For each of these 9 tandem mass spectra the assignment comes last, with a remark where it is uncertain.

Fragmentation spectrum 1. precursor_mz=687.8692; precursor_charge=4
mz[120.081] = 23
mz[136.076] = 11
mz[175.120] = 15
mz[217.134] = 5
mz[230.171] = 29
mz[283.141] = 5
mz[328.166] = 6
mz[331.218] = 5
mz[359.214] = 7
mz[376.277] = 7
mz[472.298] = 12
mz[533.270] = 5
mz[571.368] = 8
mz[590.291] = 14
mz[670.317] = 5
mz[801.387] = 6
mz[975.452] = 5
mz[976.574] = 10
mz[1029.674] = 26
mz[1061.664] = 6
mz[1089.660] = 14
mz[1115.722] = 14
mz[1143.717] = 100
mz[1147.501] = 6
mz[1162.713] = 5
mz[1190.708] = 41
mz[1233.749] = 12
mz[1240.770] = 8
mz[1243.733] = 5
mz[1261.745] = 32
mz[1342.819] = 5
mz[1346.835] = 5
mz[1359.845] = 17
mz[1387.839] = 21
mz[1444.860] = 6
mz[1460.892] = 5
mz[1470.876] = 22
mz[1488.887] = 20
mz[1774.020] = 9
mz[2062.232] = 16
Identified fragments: 175.120 [y1 +R], 533.270 [y4 +QTE], 590.291 [y5 +G], 801.387 [y7 +NP], 975.452 [y9 +SS], 1147.501 [y11 +GD], 359.214 [b1 +(tmt)-E], 472.298 [b2 +L], 571.368 [b3 +V], 1029.674 [b5 +TK(tmt)], 1143.717 [b6 +N], 1240.770 [b7 +P], 1387.839 [b8 +F], 1488.887 [b9 +T], 1774.020 [b12 +LGD], 670.317 [y6-NH3], 1470.876 [b9-H2O], 331.218 [a1], 1115.722 [a6], 1359.845 [a8], 1460.892 [a9], 283.141 [internal PGQ], 120.081 [Imm-F], 230.171 [cleaved tag]
Ranking:
  (tmt)-ELVTK(tmt)NPFTLGDSSNPGQTER [near certain, 99%]

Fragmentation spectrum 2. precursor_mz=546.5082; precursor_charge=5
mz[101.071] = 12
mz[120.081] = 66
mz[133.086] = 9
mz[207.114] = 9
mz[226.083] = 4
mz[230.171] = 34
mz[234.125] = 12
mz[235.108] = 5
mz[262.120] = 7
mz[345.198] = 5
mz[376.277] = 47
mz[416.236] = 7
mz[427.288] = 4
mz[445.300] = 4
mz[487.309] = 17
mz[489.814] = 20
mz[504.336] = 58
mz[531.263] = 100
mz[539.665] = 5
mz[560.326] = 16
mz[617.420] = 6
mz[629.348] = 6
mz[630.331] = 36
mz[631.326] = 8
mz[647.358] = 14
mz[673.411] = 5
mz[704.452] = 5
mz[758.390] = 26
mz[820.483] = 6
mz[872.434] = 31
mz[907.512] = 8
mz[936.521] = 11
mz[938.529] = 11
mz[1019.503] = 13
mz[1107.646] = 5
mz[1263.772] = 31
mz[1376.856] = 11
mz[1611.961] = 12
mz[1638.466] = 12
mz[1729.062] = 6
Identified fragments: 376.277 [y1 +K(tmt)], 504.336 [y2 +Q], 617.420 [y3 +I], 704.452 [y4 +S], 1263.772 [y7 +SK(tmt)D], 1376.856 [y8 +I], 345.198 [b1 +(tmt)-D], 416.236 [b2 +A], 531.263 [b3 +D], 630.331 [b4 +V], 758.390 [b5 +Q], 872.434 [b6 +N], 1019.503 [b7 +F], 487.309 [y2-NH3], 207.114 [internal SF-CO], 234.125 [internal NF-CO], 235.108 [internal SF], 262.120 [internal NF], 427.288 [internal SK(tmt)-H2O], 445.300 [internal SK(tmt)], 560.326 [internal SK(tmt)D], 647.358 [internal SK(tmt)DS], 673.411 [internal ISK(tmt)D], 101.071 [Imm-Q], 120.081 [Imm-F], 230.171 [cleaved tag]
Ranking:
  (tmt)-DADVQNFVSFISK(tmt)DSIQK(tmt) [near certain, 99%]

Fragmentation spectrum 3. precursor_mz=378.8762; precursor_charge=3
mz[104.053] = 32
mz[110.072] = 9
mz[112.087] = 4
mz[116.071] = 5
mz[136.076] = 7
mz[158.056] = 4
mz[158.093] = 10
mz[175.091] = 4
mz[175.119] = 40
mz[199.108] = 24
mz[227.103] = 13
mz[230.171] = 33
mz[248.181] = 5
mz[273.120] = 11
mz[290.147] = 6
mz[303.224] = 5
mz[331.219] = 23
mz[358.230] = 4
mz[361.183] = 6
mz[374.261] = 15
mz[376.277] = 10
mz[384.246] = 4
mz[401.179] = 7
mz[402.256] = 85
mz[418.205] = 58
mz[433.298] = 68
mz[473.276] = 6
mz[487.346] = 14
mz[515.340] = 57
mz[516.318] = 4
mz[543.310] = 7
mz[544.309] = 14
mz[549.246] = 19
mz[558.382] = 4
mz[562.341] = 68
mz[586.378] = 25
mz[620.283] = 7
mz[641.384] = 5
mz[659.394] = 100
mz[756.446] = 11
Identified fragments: 175.119 [y1 +R], 290.147 [y2 +D], 361.183 [y3 +A], 418.205 [y4 +G], 549.246 [y5 +M], 620.283 [y6 +A], 331.219 [b1 +(tmt)-T], 402.256 [b2 +A], 515.340 [b3 +L], 586.378 [b4 +A], 158.093 [y1-NH3], 273.120 [y2-NH3], 401.179 [y4-NH3], 384.246 [b2-H2O], 303.224 [a1], 374.261 [a2], 487.346 [a3], 558.382 [a4], 104.053 [Imm-M], 112.087 [Imm-R-NH3], 230.171 [cleaved tag]
Ranking:
  (tmt)-TALAMGADR [near certain, 99%]

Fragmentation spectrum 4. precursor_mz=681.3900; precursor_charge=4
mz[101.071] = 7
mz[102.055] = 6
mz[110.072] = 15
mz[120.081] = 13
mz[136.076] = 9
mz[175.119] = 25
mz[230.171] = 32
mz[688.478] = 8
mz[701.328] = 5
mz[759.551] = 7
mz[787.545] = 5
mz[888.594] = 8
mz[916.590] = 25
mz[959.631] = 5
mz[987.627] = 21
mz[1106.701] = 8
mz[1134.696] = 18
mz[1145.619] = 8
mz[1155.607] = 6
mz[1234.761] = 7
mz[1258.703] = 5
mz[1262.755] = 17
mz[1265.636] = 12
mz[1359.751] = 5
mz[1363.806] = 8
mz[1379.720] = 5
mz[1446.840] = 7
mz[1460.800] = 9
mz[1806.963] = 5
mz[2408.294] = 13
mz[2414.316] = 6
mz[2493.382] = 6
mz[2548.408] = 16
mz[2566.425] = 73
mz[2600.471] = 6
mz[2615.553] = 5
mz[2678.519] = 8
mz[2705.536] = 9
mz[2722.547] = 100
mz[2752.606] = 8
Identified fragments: 175.119 [y1 +R], 701.328 [y5], 1145.619 [y7 +SK(tmt)], 1258.703 [y8 +I], 1359.751 [y9 +T], 1460.800 [y10 +T], 1806.963 [y13 +AFQ], 688.478 [b2 +(tmt)-TK(tmt)], 787.545 [b3 +V], 916.590 [b4 +E], 987.627 [b5 +A], 1134.696 [b6 +F], 1262.755 [b7 +Q], 1363.806 [b8 +T], 1446.840 [b9-H2O], 759.551 [a3], 888.594 [a4], 959.631 [a5], 1106.701 [a6], 1234.761 [a7], 2722.547 [prec], 101.071 [Imm-Q], 102.055 [Imm-E], 120.081 [Imm-F], 136.076 [Imm-Y], 230.171 [cleaved tag]
Ranking:
  (tmt)-TK(tmt)VEAFQTTISK(tmt)YFSER [near certain, 99%]

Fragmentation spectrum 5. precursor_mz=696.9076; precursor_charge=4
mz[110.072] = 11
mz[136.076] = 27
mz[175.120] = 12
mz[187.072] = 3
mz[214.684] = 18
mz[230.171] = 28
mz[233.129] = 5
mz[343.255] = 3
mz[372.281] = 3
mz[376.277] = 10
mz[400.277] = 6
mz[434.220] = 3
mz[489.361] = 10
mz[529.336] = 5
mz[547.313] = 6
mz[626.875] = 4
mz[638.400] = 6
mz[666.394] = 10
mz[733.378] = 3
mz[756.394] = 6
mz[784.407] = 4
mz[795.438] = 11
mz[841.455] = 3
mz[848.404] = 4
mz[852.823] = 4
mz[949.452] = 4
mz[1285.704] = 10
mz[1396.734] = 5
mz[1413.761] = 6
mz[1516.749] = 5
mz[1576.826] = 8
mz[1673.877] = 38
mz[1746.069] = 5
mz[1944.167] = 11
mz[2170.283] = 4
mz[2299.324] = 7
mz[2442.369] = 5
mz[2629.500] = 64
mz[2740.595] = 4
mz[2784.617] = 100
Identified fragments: 175.120 [y1 +R], 841.455 [y7], 2442.369 [y21], 343.255 [b1 +(tmt)-L], 1746.069 [b13], 1944.167 [b15 +PT], 529.336 [b3-H2O], 2784.617 [prec], 230.171 [cleaved tag]
Ranking:
  (tmt)-LFGAGGGK(tmt)AGK(tmt)GGPTPQEAIQR [toss-up, 60%]
  other [toss-up, 40%]

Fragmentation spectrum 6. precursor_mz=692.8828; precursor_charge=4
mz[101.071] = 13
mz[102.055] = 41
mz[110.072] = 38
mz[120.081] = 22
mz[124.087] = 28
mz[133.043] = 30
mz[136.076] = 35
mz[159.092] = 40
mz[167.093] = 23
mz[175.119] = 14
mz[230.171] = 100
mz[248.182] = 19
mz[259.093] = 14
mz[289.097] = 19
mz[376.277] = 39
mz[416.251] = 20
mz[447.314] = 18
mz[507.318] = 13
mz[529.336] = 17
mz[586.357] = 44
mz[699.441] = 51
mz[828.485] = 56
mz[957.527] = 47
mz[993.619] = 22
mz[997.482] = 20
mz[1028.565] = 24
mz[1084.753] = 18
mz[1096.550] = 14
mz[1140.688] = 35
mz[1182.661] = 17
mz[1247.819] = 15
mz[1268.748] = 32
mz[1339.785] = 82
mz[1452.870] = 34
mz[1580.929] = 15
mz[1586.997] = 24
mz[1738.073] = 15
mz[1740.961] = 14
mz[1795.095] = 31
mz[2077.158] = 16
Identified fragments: 376.277 [y1 +K(tmt)], 507.318 [y2 +M], 993.619 [y4 +K(tmt)E], 1140.688 [y5 +F], 1268.748 [y6 +Q], 1339.785 [y7 +A], 1452.870 [y8 +L], 1580.929 [y9 +Q], 1740.961 [y10 +C(cam)], 416.251 [b1 +(tmt)-W], 529.336 [b2 +L], 586.357 [b3 +G], 699.441 [b4 +L], 828.485 [b5 +E], 957.527 [b6 +E], 1028.565 [b7 +A], 259.093 [internal EE], 289.097 [internal C(cam)Q], 101.071 [Imm-Q], 102.055 [Imm-E], 120.081 [Imm-F], 133.043 [Imm-C(cam)], 159.092 [Imm-W], 230.171 [cleaved tag]
Ranking:
  (tmt)-WLGLEEAC(cam)QLAQFK(tmt)EMK(tmt) [near certain, 99%]

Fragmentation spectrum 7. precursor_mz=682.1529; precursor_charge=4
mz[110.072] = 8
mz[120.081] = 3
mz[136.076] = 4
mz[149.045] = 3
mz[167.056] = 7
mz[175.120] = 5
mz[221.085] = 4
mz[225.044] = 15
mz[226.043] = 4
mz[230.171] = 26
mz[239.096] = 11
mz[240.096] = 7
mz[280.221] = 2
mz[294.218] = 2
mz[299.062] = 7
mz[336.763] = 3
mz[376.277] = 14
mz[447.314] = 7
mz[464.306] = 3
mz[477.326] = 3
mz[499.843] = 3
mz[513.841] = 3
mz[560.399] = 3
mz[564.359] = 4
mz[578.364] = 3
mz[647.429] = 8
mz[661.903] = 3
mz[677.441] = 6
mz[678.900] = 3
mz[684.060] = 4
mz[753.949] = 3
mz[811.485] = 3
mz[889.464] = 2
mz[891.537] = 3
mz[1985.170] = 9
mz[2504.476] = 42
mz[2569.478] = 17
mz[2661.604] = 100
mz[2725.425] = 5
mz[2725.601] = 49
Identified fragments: 376.277 [y1 +K(tmt)], 477.326 [y2 +T], 564.359 [y3 +S], 677.441 [y4 +I], 891.537 [y6 +VD], 753.949 [y10^2], 294.218 [b1^2 +(tmt)-K(tmt)], 1985.170 [b13-CH4SO], 2725.601 [prec], 230.171 [cleaved tag]
Ranking:
  (tmt)-K(tmt)LM(ox)SGVENSGK(tmt)VDISTK(tmt) [very likely, 90%]

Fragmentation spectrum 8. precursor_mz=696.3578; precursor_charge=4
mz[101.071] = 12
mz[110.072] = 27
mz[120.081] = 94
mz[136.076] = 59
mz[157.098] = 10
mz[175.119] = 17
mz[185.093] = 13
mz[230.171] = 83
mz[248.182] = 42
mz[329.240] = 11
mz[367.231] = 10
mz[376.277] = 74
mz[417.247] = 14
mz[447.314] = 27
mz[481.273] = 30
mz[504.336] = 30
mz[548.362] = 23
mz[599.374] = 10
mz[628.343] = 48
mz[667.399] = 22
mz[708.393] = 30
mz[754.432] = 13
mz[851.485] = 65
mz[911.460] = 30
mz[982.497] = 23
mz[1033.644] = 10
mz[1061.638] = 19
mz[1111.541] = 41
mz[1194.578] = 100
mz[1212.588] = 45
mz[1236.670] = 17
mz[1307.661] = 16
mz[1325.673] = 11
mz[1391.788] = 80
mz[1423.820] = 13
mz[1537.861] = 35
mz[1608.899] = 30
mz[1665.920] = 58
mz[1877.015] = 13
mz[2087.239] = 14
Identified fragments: 376.277 [y1 +K(tmt)], 504.336 [y2 +Q], 667.399 [y3 +Y], 754.432 [y4 +S], 851.485 [y5 +P], 481.273 [b2 +(tmt)-NH], 628.343 [b3 +F], 911.460 [b6 +PGE], 982.497 [b7 +A], 1111.541 [b8 +E], 1212.588 [b9 +T], 1325.673 [b10 +L], 1194.578 [b9-H2O], 1307.661 [b10-H2O], 157.098 [internal PS-CO], 185.093 [internal PS], 101.071 [Imm-Q], 110.072 [Imm-H], 120.081 [Imm-F], 136.076 [Imm-Y], 230.171 [cleaved tag]
Ranking:
  (tmt)-NHFPGEAETLYNSLEPSYQK(tmt) [near certain, 98%]

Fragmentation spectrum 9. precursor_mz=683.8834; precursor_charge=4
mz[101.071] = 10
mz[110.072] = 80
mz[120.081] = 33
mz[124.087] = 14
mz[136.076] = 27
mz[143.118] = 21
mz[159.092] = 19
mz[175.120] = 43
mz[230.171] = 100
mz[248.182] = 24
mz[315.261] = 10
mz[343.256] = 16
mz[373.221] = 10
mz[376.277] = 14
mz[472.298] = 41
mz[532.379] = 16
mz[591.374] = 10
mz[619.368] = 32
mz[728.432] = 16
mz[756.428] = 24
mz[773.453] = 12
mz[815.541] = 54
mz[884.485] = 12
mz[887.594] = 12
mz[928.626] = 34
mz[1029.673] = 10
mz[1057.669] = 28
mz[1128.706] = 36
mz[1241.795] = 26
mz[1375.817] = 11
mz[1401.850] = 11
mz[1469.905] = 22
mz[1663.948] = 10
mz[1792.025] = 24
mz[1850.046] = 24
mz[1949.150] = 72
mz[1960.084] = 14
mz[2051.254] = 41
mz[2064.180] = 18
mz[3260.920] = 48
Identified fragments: 175.120 [y1 +R], 887.594 [y5], 343.256 [b1 +(tmt)-L], 472.298 [b2 +E], 619.368 [b3 +F], 756.428 [b4 +H], 884.485 [b5 +Q], 1960.084 [y14-NH3], 315.261 [a1], 591.374 [a3], 728.432 [a4], 101.071 [Imm-Q], 110.072 [Imm-H], 120.081 [Imm-F], 230.171 [cleaved tag]
Ranking:
  (tmt)-LEFHQSVFDELRDK(tmt)LLER [very likely, 90%]

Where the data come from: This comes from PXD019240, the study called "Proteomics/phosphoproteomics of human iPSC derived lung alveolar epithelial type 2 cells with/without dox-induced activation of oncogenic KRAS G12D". Sample organism: Homo sapiens. Protease for the digest: trypsin. Data acquired on Q Exactive HF-X. Fragments with a clear isotope pattern were recalculated as singly charged ions.